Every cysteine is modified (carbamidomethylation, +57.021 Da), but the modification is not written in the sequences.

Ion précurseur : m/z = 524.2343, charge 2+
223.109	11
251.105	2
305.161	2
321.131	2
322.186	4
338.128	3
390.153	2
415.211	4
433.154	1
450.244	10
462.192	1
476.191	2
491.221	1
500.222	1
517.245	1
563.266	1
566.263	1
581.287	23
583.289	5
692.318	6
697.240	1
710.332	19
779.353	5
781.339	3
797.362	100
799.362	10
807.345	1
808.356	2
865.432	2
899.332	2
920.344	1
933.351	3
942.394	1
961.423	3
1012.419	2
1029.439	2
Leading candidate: SYSEMQFR (confident)
PTMs: none | Elemental formula: C45H66N12O15S | Calculated mass: 1046.4491 Da | Explained intensity: 77% | Cleavages seen: 5 of 7 | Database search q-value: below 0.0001 | Protein match: Outer membrane receptor for ferrienterochelin and colicins (SAMN05444388_102341, A0A1M5J1B1) | Position in protein: 776-783 | Neutral mass: 1046.454 Da | Residues whose order the peaks leave open: S1-Y2, F7-R8
Fragment assignments:
322.186,y2
450.244,y3
581.287,y4
710.332,y5
797.362,y6
251.105,b2
338.128,b3
305.161,y2-NH3
692.318,y5-H2O
779.353,y6-H2O
223.109,a2

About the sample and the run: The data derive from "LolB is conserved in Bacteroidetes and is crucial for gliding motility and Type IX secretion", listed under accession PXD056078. Derived from Flavobacterium johnsoniae. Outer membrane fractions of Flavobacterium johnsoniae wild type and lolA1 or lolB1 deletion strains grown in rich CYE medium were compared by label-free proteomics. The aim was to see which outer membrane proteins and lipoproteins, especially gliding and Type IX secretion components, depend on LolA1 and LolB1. The proteins underwent trypsin digestion. The mass spectrometer was timsTOF Pro.